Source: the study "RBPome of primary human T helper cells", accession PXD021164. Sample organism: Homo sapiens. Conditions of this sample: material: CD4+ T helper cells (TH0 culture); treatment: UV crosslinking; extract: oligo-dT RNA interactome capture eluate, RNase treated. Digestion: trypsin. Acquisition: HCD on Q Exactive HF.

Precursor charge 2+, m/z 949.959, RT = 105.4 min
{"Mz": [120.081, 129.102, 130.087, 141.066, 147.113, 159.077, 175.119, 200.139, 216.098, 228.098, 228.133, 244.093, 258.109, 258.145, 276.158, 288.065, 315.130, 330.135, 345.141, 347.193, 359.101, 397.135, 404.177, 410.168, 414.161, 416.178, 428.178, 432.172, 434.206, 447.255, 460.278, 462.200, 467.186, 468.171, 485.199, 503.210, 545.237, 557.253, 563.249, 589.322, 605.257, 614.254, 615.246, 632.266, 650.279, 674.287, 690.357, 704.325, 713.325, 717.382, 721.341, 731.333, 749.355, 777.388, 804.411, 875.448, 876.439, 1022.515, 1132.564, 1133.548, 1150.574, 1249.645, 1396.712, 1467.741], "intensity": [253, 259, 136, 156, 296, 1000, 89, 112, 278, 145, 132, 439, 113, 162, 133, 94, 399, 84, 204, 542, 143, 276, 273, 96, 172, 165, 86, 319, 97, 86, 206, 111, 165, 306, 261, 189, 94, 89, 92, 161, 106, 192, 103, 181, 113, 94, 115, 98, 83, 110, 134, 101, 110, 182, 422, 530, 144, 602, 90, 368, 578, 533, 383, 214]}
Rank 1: STGE[Carbamidomethyl]AFVQFASQEIAEK (75%) or something else (25%)
Neutral mass: 1897.903 Da
Labelled peaks: y1 147.113, y2 276.158, y3 347.193, y4 460.278, y5 589.322, y6 717.382, y7 804.411, y8 875.448, y9 1022.515, y10 1150.574, y11 1249.645, y12 1396.712, y13 1467.741, b4 432.172, b5 503.210, b6 650.279, b7 749.355, y1-18 129.102, y1-17 130.087, y2-18 258.145, y10-18 1132.564, y10-17 1133.548, b3-18 228.098, b4-18 414.161, b5-18 485.199, b6-18 632.266, b7-18 731.333, a4 404.177, int(TG-18) 141.066, int(TG) 159.077, int(VQ-28) 200.139, int(SQ) 216.098, int(VQ) 228.133, int(GE[Carbamidomethyl]) 244.093, int(E[Carbamidomethyl]A) 258.109, int(GE[Carbamidomethyl]A) 315.130, int(TGE[Carbamidomethyl]) 345.141, int(TGE[Carbamidomethyl]A) 416.178, int(QFAS) 434.206, int(GE[Carbamidomethyl]AF) 462.200, F immonium 120.081